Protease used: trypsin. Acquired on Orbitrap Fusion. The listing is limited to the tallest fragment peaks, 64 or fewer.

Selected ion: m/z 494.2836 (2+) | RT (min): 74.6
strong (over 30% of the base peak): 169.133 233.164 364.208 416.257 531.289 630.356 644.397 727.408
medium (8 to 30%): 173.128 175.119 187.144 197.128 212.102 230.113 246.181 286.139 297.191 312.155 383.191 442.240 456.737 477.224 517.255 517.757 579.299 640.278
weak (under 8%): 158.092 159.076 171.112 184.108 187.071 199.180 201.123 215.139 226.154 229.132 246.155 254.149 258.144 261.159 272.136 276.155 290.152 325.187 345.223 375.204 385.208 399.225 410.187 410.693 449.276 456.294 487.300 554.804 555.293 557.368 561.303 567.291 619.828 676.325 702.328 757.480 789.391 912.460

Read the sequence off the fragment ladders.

The precursor ion (m/z 494.2836, charge 2+) has a neutral mass of 986.553 Da.

Starting from water plus a proton (19.018), the y series reads from the C-terminus:
y1 175.119: +156.101 = R
y2 246.155: +71.036 = A
y3 345.223: +99.068 = V
y4 416.257: +71.034 = A
y5 531.289: +115.032 = D
y6 630.356: +99.067 = V
y7 727.408: +97.052 = P
The last y ion falls 260.15 short of MH+, which corresponds to perhaps F + L/I (order unknown)

Putting the steps together: [260.15]PVDAVAR. This is not a full sequence.

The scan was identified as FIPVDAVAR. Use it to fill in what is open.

- FI: calculated 260.152, observed 260.15
Whole peptide: calculated 986.555 Da, measured 986.553.

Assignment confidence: 0.99
What each peak is: 727.408 is y7, 531.289 is y5, 169.133 is int PV-CO, 233.164 is a2, 364.208 is y7(2+), 630.356 is y6, 416.257 is y4, 175.119 is y1, 197.128 is int PV, 286.139 is int VDA, 312.155 is int PVD, 383.191 is int PVDA, 159.076 is int DA-CO, 261.159 is b2, 385.208 is int VDAV, 158.092 is y1-NH3, 187.071 is int DA, 345.223 is y3, 246.155 is y2, 229.132 is y2-NH3, 171.112 is int AV